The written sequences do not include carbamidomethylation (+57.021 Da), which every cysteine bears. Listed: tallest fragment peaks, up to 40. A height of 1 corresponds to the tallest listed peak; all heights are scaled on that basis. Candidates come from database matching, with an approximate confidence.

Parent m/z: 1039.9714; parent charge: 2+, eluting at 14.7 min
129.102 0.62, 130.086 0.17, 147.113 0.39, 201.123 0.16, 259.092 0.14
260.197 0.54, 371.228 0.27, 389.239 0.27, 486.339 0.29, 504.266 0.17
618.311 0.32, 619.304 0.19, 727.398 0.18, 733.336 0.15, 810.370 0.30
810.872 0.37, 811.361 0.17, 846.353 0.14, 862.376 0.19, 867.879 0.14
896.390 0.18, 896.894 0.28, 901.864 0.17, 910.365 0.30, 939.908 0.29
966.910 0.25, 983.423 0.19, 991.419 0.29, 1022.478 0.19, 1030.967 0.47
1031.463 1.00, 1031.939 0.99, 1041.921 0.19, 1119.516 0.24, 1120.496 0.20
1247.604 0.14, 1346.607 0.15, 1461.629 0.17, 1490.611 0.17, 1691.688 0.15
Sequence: LSSGN[Deamidated]EENKKEEDNDEIK, 70% / LSSGNEEN[Deamidated]KKEEDNDEIK, 25%
Protein match: Cysteine and histidine-rich domain-containing protein 1 (CHORDC1, Q9UHD1)
Location: 135-152
Taxon: Homo sapiens
Precursor neutral mass: 2077.928 Da
Fragment assignments, assuming the first: 129.102: y1-H2O, 130.086: y1-NH3, 147.113: y1, 201.123: b2, 259.092: int(EE), 260.197: y2, 371.228: y3-H2O, 389.239: y3, 504.266: y4, 618.311: y5, 733.336: y6, 810.370: y13(2+), 810.872: y13(2+) M+1, 862.376: y7, 867.879: y14(2+), 896.390: y15(2+), 896.894: y15(2+) M+1, 901.864: b16-NH3(2+), 910.365: b16(2+), 939.908: y16(2+), 966.910: b17(2+), 983.423: y17(2+), 991.419: y8, 1030.967: prec-H2O(2+), 1031.463: prec-NH3(2+), 1119.516: y9, 1247.604: y10, 1346.607: b12, 1461.629: b13

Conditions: Taxonomy: Homo sapiens. Sample details: run type: fraction series; strain: HCCLM3; material: cells; health: hepatocellular carcinoma; method: Q Exactive, data-dependent LC-MS/MS. Spectra were acquired by HCD fragmentation.